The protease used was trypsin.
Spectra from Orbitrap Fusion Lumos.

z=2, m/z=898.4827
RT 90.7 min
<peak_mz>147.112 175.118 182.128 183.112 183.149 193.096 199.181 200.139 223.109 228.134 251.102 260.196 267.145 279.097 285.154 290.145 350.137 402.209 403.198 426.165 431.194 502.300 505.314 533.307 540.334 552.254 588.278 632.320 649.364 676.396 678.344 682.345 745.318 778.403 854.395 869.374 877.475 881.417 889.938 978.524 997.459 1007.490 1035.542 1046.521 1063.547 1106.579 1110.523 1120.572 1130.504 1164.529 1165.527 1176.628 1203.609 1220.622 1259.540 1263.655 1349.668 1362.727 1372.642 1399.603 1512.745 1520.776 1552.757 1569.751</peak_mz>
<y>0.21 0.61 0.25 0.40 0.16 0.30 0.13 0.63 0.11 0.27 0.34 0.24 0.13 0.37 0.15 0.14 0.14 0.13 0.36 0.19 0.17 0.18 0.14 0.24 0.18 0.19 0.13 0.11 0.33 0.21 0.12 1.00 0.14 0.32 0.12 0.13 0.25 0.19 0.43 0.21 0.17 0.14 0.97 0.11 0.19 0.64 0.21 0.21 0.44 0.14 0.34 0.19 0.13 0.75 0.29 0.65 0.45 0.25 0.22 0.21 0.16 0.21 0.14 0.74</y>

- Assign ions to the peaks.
  147.112	y1
260.196	y2
676.396	y6
1063.547	y9
1176.628	y10
1263.655	y11
1362.727	y12
1520.776	y14
533.307	b5
1007.490	b9
1120.572	b10
1046.521	y9-NH3
505.314	a5

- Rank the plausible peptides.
  KFSAVSLC[Carbamidomethyl]NISTEVLK
Probability: 0.99

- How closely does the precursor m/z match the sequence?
  Since the calculated m/z is 898.4848, the error works out to -2.3 ppm.

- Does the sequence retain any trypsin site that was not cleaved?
  Yes: after K1 (1 in all).